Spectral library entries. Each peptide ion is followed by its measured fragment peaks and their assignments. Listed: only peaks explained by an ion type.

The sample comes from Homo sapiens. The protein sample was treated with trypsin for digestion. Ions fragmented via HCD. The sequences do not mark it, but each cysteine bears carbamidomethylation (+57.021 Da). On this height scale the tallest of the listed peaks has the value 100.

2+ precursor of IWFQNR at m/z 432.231
120.081 3 imm F
159.092 9 imm W
175.119 4 y1
272.136 3 y2-17
272.176 20 a2
276.136 2 int FQ
289.163 3 y2
300.172 10 b2
367.176 8 y5-17(2+)
375.688 2 y5(2+)
400.195 2 y3-17
417.221 11 y3
547.264 4 y4-17
564.290 100 y4
733.339 2 y5-17
750.370 45 y5
How sure: very likely, 95%